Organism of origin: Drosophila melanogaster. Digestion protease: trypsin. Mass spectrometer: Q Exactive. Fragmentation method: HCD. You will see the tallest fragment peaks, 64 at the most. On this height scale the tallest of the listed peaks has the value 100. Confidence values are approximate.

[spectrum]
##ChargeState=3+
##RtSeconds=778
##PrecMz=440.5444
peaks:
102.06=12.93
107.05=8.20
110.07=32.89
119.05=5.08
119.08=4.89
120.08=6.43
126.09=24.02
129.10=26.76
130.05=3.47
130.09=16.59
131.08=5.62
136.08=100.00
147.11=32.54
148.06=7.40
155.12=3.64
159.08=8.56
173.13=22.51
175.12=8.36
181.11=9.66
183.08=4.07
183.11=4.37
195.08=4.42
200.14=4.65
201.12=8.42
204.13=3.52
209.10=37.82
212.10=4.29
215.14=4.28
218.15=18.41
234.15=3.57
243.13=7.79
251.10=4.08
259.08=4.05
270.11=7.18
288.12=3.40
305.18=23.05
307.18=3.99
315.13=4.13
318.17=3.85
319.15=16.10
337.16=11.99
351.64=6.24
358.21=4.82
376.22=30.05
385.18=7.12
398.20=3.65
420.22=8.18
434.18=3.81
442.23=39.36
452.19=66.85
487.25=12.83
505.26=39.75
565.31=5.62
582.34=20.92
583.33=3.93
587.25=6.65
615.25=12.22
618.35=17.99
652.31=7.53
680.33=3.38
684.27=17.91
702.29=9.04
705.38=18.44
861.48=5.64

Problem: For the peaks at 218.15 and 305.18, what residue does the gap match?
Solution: The residue matching the gap of 87.03 is serine (S), residue mass 87.03.

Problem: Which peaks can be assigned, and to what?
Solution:
| m/z | ion |
|---|---|
| 102.06 | E immonium |
| 110.07 | H immonium |
| 129.10 | y1-18 |
| 130.09 | y1-17 |
| 131.08 | int(AS-28) |
| 136.08 | Y immonium |
| 147.11 | y1 |
| 159.08 | int(AS) |
| 181.11 | a2 |
| 200.14 | y2-18 |
| 201.12 | y2-17 |
| 209.10 | b2 |
| 215.14 | int(LE-28) |
| 218.15 | y2 |
| 243.13 | int(LE) |
| 251.10 | int(YS) |
| 270.11 | int(EAS-18) |
| 288.12 | int(EAS) |
| 305.18 | y3 |
| 315.13 | int(AQD) |
| 319.15 | b3-18 |
| 337.16 | b3 |
| 351.64 | b6^2+ |
| 358.21 | y4-18 |
| 376.22 | y4 |
| 434.18 | b4-18 |
| 452.19 | b4 |
| 487.25 | y5-18 |
| 505.26 | y5 |
| 587.25 | a5 |
| 615.25 | b5 |
| 618.35 | y6 |
| 684.27 | b6-18 |
| 702.29 | b6 |
| 705.38 | y7 |

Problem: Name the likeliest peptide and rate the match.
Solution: HAQDYSLEASAK
Conf.: 99%